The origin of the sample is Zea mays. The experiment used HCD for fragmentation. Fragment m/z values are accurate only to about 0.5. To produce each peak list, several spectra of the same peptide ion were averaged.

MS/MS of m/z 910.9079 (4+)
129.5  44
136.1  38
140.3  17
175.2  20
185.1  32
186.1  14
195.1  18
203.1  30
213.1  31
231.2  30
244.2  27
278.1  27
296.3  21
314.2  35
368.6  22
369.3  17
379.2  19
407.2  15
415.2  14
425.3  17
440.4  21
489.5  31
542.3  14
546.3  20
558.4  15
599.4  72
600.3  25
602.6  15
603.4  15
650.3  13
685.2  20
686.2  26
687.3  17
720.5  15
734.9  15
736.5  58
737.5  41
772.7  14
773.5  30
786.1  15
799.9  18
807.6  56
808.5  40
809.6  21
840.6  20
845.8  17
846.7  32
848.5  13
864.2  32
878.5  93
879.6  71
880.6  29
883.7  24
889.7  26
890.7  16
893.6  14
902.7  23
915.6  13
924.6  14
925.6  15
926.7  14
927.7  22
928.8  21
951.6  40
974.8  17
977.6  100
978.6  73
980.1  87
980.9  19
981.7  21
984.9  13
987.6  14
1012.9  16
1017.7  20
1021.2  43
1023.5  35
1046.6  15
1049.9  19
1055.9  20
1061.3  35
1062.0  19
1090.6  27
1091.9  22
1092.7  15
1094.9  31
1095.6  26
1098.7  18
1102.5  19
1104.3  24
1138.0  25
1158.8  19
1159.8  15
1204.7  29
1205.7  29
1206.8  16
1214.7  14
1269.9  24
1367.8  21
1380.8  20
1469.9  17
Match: ETTENESANEGYKFGQEEETYNIVAAHGYFGR, probability 0.99
Elemental formula: C158H226N42O58
Share of listed intensity explained: 39%
Backbone bonds with an ion: 18 of 31
Species: Zea mays
Annotation:
977.6 → y9
878.5 → y8
980.1 → y26+++
978.6 → y9 M+1
599.4 → y5
736.5 → y6
807.6 → y7
1021.2 → y18++
136.1 → imm. Y
314.2 → b3-H2O
864.2 → y15++
489.5 → y9++
213.1 → b2-H2O
1094.9 → y19++
231.2 → b2
203.1 → a2
1204.7 → y11
1090.6 → y10
600.3 → y5 M+1
1367.8 → y12
175.2 → y1
1158.8 → y20++
379.2 → y3
542.3 → y4
893.6 → b16++